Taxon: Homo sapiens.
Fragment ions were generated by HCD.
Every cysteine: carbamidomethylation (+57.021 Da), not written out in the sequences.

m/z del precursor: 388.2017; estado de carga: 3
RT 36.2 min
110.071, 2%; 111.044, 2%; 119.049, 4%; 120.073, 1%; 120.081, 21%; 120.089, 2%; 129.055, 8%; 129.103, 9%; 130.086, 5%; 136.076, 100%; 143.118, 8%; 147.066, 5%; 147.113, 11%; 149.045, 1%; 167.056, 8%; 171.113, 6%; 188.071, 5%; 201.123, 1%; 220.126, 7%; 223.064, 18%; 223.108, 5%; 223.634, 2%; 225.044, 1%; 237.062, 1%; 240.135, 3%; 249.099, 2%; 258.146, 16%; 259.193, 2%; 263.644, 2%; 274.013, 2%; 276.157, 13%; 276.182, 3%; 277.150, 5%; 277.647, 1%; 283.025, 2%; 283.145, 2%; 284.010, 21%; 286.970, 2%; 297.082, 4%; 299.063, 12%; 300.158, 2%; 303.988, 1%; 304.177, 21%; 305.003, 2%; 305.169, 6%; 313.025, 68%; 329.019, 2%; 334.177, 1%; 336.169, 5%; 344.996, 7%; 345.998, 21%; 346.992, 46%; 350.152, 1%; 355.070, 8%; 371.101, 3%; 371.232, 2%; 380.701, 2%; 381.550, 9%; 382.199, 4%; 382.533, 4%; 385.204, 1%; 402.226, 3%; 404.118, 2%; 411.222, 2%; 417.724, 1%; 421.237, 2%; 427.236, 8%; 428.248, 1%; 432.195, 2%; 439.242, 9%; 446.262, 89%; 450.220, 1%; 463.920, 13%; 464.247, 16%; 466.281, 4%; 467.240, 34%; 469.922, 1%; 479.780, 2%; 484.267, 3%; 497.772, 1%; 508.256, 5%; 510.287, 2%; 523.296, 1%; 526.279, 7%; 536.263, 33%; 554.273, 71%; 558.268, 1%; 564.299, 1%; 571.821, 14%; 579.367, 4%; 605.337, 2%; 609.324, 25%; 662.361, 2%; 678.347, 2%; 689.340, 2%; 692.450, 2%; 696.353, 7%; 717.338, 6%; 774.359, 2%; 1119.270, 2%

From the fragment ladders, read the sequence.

Converting the precursor at m/z 388.2017 (3+) to neutral mass gives 1161.583 Da.

The y ladder begins at 19.018 (water plus a proton) and is read from the C-terminus:
y1 147.113: +128.095 = K
y2 276.157: +129.044 = E
y4 446.262: +170.105 = possibly A + V, or G + L/I (order not shown)
y5 609.324: +163.062 = Y
y6 696.353: +87.029 = S
Between the last y ion and the whole peptide (MH+): 466.24 = unidentified residues

The b-ion series, read from the N-terminus, with a start of 1.007 (one proton):
b2 304.177: +303.170 = possibly F + R (order not shown)
b3 467.240: +163.063 = Y
b4 554.273: +87.033 = S
b5 717.338: +163.065 = Y
b6 774.359: +57.021 = G
Delta mass, final b ion to full peptide (MH+ minus water): 370.22 = unidentified residues

From b 774.359, y 276.157 and the neutral mass: 113.08 = L/I

So far the sequence reads <gap 303.170>YSYGLEK, with masses in place of the unread parts. Mass does not tell L from I, so L stands for either.

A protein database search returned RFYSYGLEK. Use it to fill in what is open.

RF accounts for the 303.170 gap (calc. 303.170).
Whole peptide: calculated 1161.582 Da, measured 1161.583.

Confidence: 99%
Peaks accounted for:
m/z 120.081: imm F
m/z 129.103: y1-H2O
m/z 130.086: y1-NH3
m/z 136.076: imm Y
m/z 143.118: int. GL-CO
m/z 147.113: y1
m/z 171.113: int. GL
m/z 223.634: y4 2+
m/z 258.146: y2-H2O
m/z 276.157: y2
m/z 276.182: a2
m/z 300.158: int. GLE
m/z 304.177: b2
m/z 305.169: y5 2+
m/z 334.177: int. YGL
m/z 336.169: y8 3+
m/z 371.232: y3-H2O
m/z 382.199: prec-H2O 3+
m/z 382.533: prec-H2O 3+ 13C
m/z 428.248: y4-H2O
m/z 439.242: a3
m/z 446.262: y4
m/z 467.240: b3
m/z 526.279: a4
m/z 536.263: b4-H2O
m/z 554.273: b4
m/z 609.324: y5
m/z 678.347: y6-H2O
m/z 689.340: a5
m/z 696.353: y6
m/z 717.338: b5
m/z 774.359: b6